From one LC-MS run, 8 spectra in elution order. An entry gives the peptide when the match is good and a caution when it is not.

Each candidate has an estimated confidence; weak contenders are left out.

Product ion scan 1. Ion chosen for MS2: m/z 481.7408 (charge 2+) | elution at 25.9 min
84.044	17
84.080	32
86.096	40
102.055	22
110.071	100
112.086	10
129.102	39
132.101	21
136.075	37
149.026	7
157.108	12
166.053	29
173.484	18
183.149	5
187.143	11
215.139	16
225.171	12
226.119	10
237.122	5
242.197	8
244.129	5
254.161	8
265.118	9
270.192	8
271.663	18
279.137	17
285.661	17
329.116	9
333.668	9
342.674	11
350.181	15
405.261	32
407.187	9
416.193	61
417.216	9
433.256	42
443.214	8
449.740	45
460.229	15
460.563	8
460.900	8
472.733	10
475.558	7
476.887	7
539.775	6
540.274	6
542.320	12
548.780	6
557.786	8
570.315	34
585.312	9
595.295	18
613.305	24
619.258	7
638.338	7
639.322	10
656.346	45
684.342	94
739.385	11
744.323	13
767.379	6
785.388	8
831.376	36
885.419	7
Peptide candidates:
1) RPNGTSAM(+15.99)L (0.75)
Peak assignments:
84.044	17	n/a
84.080	32	n/a
86.096	40	immonium L/I
102.055	22	n/a
110.071	100	n/a
112.086	10	immonium R-NH3
129.102	39	n/a
132.101	21	y(1)
136.075	37	n/a
149.026	7	n/a
157.108	12	n/a
166.053	29	n/a
173.484	18	n/a
183.149	5	n/a
187.143	11	n/a
215.139	16	y(2)-CH4SO
225.171	12	n/a
226.119	10	n/a
237.122	5	n/a
242.197	8	n/a
244.129	5	n/a
254.161	8	b(2)
265.118	9	n/a
270.192	8	n/a
271.663	18	n/a
279.137	17	y(2)
285.661	17	n/a
329.116	9	n/a
333.668	9	b(7)-H2O²⁺
342.674	11	b(7)²⁺
350.181	15	n/a
405.261	32	n/a
407.187	9	b(8)-H2O²⁺
416.193	61	b(8)²⁺
417.216	9	n/a
433.256	42	n/a
443.214	8	n/a
449.740	45	parent-CH4SO²⁺
460.229	15	n/a
460.563	8	n/a
460.900	8	n/a
472.733	10	parent-H2O²⁺
475.558	7	n/a
476.887	7	n/a
539.775	6	n/a
540.274	6	n/a
542.320	12	n/a
548.780	6	n/a
557.786	8	n/a
570.315	34	n/a
585.312	9	a(6)
595.295	18	b(6)-H2O
613.305	24	b(6)
619.258	7	n/a
638.338	7	n/a
639.322	10	n/a
656.346	45	a(7)
684.342	94	b(7)
739.385	11	n/a
744.323	13	n/a
767.379	6	b(8)-CH4SO
785.388	8	n/a
831.376	36	b(8)
885.419	7	n/a

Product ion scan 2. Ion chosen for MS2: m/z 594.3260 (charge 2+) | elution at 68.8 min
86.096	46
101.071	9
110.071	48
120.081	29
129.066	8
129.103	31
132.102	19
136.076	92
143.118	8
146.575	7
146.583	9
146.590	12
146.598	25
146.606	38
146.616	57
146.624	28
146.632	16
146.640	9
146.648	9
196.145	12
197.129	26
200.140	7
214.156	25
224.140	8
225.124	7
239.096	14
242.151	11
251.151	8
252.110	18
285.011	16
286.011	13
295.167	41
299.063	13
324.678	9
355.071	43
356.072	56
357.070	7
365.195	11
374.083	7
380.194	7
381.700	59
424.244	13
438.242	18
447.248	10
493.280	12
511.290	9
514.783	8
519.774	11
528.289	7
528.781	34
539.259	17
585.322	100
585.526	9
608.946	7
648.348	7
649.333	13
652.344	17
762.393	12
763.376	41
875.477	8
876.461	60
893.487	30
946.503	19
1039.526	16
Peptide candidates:
1) QLSSLHNIYL (0.80)
Peak assignments:
86.096	46	immonium L/I
101.071	9	a(1)
110.071	48	immonium H
120.081	29	n/a
129.066	8	n/a
129.103	31	n/a
132.102	19	y(1)
136.076	92	immonium Y
143.118	8	n/a
146.575	7	n/a
146.583	9	n/a
146.590	12	n/a
146.598	25	n/a
146.606	38	n/a
146.616	57	n/a
146.624	28	n/a
146.632	16	n/a
146.640	9	n/a
146.648	9	n/a
196.145	12	n/a
197.129	26	n/a
200.140	7	n/a
214.156	25	a(2)
224.140	8	b(2)-H2O
225.124	7	b(2)-NH3
239.096	14	n/a
242.151	11	b(2)
251.151	8	LH internal
252.110	18	HN internal
285.011	16	n/a
286.011	13	n/a
295.167	41	y(2)
299.063	13	n/a
324.678	9	b(6)-H2O²⁺
355.071	43	n/a
356.072	56	n/a
357.070	7	n/a
365.195	11	LHN internal
374.083	7	n/a
380.194	7	n/a
381.700	59	b(7)-H2O²⁺
424.244	13	n/a
438.242	18	b(8)-H2O²⁺
447.248	10	b(8)²⁺
493.280	12	n/a
511.290	9	b(5)-H2O
514.783	8	n/a
519.774	11	b(9)-H2O²⁺
528.289	7	n/a
528.781	34	b(9)²⁺
539.259	17	n/a
585.322	100	parent-H2O²⁺
585.526	9	n/a
608.946	7	n/a
648.348	7	b(6)-H2O
649.333	13	b(6)-NH3
652.344	17	n/a
762.393	12	b(7)-H2O
763.376	41	b(7)-NH3
875.477	8	b(8)-H2O
876.461	60	b(8)-NH3
893.487	30	b(8)
946.503	19	y(8)
1039.526	16	b(9)-NH3

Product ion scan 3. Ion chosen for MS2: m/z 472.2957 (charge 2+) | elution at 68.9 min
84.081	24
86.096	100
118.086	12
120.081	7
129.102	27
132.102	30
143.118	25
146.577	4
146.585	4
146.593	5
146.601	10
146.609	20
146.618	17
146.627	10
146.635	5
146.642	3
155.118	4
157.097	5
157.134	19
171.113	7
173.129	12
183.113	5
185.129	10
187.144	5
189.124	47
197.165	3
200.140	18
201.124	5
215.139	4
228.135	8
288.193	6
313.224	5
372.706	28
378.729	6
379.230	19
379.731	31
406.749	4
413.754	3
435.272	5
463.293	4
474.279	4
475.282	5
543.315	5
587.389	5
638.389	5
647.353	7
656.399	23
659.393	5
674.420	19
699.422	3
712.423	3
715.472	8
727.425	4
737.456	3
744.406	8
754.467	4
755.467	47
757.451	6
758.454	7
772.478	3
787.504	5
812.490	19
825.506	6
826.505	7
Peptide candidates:
1) KAIETLVGL (0.95)
PTMs: none
Formula: C43H78N10O13
Share of listed intensity explained: 54%
Backbone bonds with an ion: 6 of 8
Source protein: Outer dynein arm-docking complex subunit 2 (ODAD2, Q5T2S8)
Peak assignments:
84.081	24	immonium K-NH3
86.096	100	immonium L/I
118.086	12	n/a
120.081	7	n/a
129.102	27	VG-CO internal
132.102	30	y(1)
143.118	25	n/a
146.577	4	n/a
146.585	4	n/a
146.593	5	n/a
146.601	10	n/a
146.609	20	n/a
146.618	17	n/a
146.627	10	n/a
146.635	5	n/a
146.642	3	n/a
155.118	4	n/a
157.097	5	VG internal
157.134	19	AI-CO internal
171.113	7	y(2)-H2O
173.129	12	n/a
183.113	5	b(2)-NH3
185.129	10	AI internal
187.144	5	TL-CO internal
189.124	47	y(2)
197.165	3	n/a
200.140	18	b(2)
201.124	5	n/a
215.139	4	TL internal
228.135	8	n/a
288.193	6	y(3)
313.224	5	b(3)
372.706	28	n/a
378.729	6	n/a
379.230	19	n/a
379.731	31	n/a
406.749	4	b(8)²⁺
413.754	3	n/a
435.272	5	n/a
463.293	4	parent-H2O²⁺
474.279	4	n/a
475.282	5	n/a
543.315	5	b(5)
587.389	5	n/a
638.389	5	b(6)-H2O
647.353	7	n/a
656.399	23	b(6)
659.393	5	n/a
674.420	19	n/a
699.422	3	n/a
712.423	3	n/a
715.472	8	n/a
727.425	4	n/a
737.456	3	b(7)-H2O
744.406	8	n/a
754.467	4	n/a
755.467	47	b(7)
757.451	6	n/a
758.454	7	n/a
772.478	3	n/a
787.504	5	n/a
812.490	19	b(8)
825.506	6	n/a
826.505	7	n/a

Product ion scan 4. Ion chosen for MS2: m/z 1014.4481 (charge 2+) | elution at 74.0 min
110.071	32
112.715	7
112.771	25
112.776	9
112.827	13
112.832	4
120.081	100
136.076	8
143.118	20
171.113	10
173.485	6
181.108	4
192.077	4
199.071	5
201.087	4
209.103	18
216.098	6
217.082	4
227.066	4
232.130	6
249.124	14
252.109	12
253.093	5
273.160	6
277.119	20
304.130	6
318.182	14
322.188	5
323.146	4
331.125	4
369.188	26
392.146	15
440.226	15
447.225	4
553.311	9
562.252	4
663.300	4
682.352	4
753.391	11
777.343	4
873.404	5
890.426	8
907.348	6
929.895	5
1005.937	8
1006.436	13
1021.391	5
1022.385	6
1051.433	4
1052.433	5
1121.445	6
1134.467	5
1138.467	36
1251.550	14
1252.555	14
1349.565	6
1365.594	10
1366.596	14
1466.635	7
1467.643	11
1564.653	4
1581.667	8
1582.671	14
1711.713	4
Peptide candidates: no reliable match

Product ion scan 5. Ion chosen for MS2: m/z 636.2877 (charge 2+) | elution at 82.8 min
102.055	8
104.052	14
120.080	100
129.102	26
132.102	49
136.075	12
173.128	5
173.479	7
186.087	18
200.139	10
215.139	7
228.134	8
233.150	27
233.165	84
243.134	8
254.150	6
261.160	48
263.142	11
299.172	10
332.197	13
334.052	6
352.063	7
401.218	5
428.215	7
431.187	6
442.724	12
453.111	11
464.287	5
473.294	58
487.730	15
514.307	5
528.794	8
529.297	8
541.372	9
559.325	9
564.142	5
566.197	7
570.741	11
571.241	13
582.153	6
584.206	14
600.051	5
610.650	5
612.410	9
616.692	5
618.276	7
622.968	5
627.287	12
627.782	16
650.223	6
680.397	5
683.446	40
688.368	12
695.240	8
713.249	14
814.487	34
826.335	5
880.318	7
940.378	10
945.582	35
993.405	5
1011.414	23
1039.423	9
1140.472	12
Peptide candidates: no reliable match

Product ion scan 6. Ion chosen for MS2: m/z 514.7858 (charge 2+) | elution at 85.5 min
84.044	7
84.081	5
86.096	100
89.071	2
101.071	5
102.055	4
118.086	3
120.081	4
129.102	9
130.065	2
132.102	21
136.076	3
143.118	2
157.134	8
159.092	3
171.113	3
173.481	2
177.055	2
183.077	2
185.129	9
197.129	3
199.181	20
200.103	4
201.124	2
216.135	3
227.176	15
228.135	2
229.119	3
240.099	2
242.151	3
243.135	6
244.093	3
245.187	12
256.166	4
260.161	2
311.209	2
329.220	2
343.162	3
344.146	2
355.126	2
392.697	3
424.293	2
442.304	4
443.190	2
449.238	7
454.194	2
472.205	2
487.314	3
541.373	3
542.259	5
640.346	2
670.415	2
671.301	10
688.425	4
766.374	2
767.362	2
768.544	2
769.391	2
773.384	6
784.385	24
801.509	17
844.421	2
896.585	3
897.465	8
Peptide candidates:
1) AQQDVEILL (0.95)
PTMs: none
Formula: C45H77N11O16
Share of listed intensity explained: 60%
Backbone bonds with an ion: 6 of 8
Source protein: RAD50-interacting protein 1 (RINT1, Q6NUQ1)
Peak assignments:
84.044	7	immonium E-H2O
84.081	5	n/a
86.096	100	immonium L/I
89.071	2	n/a
101.071	5	immonium Q
102.055	4	immonium E
118.086	3	n/a
120.081	4	n/a
129.102	9	n/a
130.065	2	n/a
132.102	21	y(1)
136.076	3	n/a
143.118	2	n/a
157.134	8	n/a
159.092	3	n/a
171.113	3	n/a
173.481	2	n/a
177.055	2	n/a
183.077	2	b(2)-NH3
185.129	9	n/a
197.129	3	n/a
199.181	20	n/a
200.103	4	b(2)
201.124	2	VE-CO internal
216.135	3	n/a
227.176	15	y(2)-H2O
228.135	2	n/a
229.119	3	VE internal
240.099	2	n/a
242.151	3	n/a
243.135	6	EI internal
244.093	3	QD internal
245.187	12	y(2)
256.166	4	n/a
260.161	2	n/a
311.209	2	n/a
329.220	2	n/a
343.162	3	QDV internal
344.146	2	DVE internal
355.126	2	n/a
392.697	3	n/a
424.293	2	n/a
442.304	4	n/a
443.190	2	b(4)
449.238	7	n/a
454.194	2	n/a
472.205	2	QDVE internal
487.314	3	y(4)
541.373	3	n/a
542.259	5	b(5)
640.346	2	n/a
670.415	2	n/a
671.301	10	b(6)
688.425	4	n/a
766.374	2	b(7)-H2O
767.362	2	b(7)-NH3
768.544	2	n/a
769.391	2	n/a
773.384	6	n/a
784.385	24	b(7)
801.509	17	n/a
844.421	2	n/a
896.585	3	n/a
897.465	8	b(8)

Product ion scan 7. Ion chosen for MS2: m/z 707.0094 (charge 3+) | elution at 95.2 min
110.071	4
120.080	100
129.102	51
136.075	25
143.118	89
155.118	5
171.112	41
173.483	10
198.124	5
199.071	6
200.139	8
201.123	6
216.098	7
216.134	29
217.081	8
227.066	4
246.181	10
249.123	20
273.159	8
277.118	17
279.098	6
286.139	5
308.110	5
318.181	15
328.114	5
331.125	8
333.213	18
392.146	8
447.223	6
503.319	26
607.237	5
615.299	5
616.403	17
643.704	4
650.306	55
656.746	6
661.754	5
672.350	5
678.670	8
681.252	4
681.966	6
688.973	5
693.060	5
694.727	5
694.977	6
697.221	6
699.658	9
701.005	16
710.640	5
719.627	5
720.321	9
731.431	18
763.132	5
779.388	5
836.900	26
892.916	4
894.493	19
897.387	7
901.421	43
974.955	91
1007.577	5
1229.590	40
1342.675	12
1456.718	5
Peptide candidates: unassigned

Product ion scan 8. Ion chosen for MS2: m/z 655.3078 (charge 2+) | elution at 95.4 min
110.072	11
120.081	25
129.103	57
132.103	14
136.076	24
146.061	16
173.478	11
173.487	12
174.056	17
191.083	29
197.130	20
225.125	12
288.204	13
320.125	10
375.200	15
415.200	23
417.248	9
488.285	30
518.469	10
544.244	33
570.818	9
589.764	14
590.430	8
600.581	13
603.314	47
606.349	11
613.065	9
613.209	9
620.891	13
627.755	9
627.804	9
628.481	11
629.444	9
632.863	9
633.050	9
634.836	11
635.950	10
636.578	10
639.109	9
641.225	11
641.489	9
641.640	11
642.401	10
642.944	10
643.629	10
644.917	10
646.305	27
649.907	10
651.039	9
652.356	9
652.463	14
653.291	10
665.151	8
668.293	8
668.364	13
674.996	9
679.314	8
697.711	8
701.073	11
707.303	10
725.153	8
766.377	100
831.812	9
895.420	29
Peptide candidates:
1) EWVEYDAEIR (0.95)
PTMs: none
Formula: C59H84N14O20
Share of listed intensity explained: 36%
Backbone bonds with an ion: 6 of 9
Source protein: UDP-glucose:glycoprotein glucosyltransferase 2 (UGGT2, Q9NYU1)
Peak assignments:
110.072	11	n/a
120.081	25	n/a
129.103	57	n/a
132.103	14	n/a
136.076	24	immonium Y
146.061	16	n/a
173.478	11	n/a
173.487	12	n/a
174.056	17	n/a
191.083	29	n/a
197.130	20	n/a
225.125	12	n/a
288.204	13	y(2)
320.125	10	n/a
375.200	15	n/a
415.200	23	b(3)
417.248	9	y(3)
488.285	30	y(4)
518.469	10	n/a
544.244	33	b(4)
570.818	9	n/a
589.764	14	n/a
590.430	8	n/a
600.581	13	n/a
603.314	47	y(5)
606.349	11	n/a
613.065	9	n/a
613.209	9	n/a
620.891	13	n/a
627.755	9	n/a
627.804	9	n/a
628.481	11	n/a
629.444	9	n/a
632.863	9	n/a
633.050	9	n/a
634.836	11	n/a
635.950	10	n/a
636.578	10	n/a
639.109	9	n/a
641.225	11	n/a
641.489	9	n/a
641.640	11	n/a
642.401	10	n/a
642.944	10	n/a
643.629	10	n/a
644.917	10	n/a
646.305	27	parent-H2O²⁺
649.907	10	n/a
651.039	9	n/a
652.356	9	n/a
652.463	14	n/a
653.291	10	n/a
665.151	8	n/a
668.293	8	n/a
668.364	13	n/a
674.996	9	n/a
679.314	8	a(5)
697.711	8	n/a
701.073	11	n/a
707.303	10	b(5)
725.153	8	n/a
766.377	100	y(6)
831.812	9	n/a
895.420	29	y(7)

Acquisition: Sampled organism(s): Homo sapiens. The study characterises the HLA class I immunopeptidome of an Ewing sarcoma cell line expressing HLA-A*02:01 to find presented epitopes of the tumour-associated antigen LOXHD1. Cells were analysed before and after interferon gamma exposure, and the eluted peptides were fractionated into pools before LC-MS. Sample conditions: run type: fraction series; strain: SK-N-MC expressing HLA-A*02:01; material: cells; health: Ewing sarcoma; treatment: interferon gamma; dose: 100 IU/mL; time: 24 h; extract: HLA class I peptides (bb7.2 immunoprecipitation); fraction: 4. The peptides were not produced by a protease digestion step. The spectra come from Orbitrap Fusion, and fragmentation was by HCD.